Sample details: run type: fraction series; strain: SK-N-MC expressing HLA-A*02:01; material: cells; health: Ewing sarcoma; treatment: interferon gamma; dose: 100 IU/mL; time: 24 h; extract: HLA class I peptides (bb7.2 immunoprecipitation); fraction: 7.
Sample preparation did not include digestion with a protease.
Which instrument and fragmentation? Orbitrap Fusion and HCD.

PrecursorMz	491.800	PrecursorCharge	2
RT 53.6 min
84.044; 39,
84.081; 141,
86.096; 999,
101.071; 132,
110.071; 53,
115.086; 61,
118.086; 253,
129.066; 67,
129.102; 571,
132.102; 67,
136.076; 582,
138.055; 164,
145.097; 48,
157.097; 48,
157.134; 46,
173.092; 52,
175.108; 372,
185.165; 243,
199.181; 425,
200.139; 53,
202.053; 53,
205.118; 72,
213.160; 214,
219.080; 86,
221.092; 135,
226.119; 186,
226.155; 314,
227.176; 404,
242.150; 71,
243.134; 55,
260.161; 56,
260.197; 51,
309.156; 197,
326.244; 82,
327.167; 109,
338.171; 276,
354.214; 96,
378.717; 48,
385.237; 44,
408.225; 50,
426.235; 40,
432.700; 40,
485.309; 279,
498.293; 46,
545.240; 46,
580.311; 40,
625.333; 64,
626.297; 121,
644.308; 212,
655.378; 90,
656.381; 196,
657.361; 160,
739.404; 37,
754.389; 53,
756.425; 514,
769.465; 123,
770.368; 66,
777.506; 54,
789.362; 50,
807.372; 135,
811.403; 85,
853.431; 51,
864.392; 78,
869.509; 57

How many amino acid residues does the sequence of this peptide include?
A total of 9 residues.

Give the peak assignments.
imm(Q-NH3) 84.04
imm(K-NH3) 84.08
imm(L/I) 86.10
imm(Q) 101.07
y1 132.10
a2 199.18
b2 227.18
y2-H2O 242.15
y2-NH3 243.13
y2 260.16
b3 326.24
internal PKQ 354.21
y7 2+ 378.72
y4 485.31
b5 498.29
y6 657.36
y7-NH3 739.40
y7 756.43
y8 869.51

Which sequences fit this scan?
ILVGDPKQL
Certainty: 0.99
Probable second peptide in the scan: AM(ox)PQTVYGV, charge 2, m/z 491.24; its peaks: y1 118.09, y2 175.11, b2 219.08, y3 338.17, b5 545.24, b6 644.31, b7 807.37, b8 864.39